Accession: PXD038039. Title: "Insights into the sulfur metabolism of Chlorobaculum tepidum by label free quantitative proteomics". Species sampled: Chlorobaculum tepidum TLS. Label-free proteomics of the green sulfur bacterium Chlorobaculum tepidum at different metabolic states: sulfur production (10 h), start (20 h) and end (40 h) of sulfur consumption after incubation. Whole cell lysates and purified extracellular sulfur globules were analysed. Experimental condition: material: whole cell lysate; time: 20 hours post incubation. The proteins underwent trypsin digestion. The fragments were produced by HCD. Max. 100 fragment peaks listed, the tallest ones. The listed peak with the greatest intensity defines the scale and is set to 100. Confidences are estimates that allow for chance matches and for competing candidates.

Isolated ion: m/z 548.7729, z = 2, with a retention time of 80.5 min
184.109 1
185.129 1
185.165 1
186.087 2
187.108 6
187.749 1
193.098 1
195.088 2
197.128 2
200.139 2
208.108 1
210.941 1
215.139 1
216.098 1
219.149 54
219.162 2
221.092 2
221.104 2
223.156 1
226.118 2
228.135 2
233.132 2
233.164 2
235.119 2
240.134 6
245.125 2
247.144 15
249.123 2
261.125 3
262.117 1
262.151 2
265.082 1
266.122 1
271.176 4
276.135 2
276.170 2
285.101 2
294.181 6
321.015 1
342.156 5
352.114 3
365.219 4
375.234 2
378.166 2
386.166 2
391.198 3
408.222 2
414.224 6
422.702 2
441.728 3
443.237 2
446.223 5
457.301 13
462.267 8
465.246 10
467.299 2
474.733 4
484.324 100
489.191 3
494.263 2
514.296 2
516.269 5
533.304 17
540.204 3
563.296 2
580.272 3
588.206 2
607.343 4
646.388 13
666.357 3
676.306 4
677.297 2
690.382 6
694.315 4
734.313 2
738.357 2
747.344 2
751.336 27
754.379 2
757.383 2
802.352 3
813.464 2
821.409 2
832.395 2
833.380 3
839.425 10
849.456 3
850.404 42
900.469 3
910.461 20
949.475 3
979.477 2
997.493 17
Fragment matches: 219.149 is a2; 247.144 is b2; 276.170 is y2-H2O; 294.181 is y2; 386.166 is VGND internal; 391.198 is y3-NH3; 408.222 is y3; 465.246 is y4; 580.272 is y5; 676.306 is y6-H2O; 694.315 is y6; 734.313 is y7-NH3; 751.336 is y7; 832.395 is y8-H2O; 833.380 is y8-NH3; 850.404 is y8; 949.475 is y9
Interpretation: FVVGNDGNFK
Confidence: 0.99
Could also be: none close
Intensity explained: 34% | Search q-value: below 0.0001 | Source protein: FtsQ protein, putative (CT0032, Q8KGD6) | Order taken from the database: F9-K10
Likely co-fragmented peptide: FGHM[+15.9949]IEAFK [z=2] - 342.156 is b3; 365.219 is y3; 489.191 is b4; 494.263 is y4; 607.343 is y5; 754.379 is y6; 802.352 is b7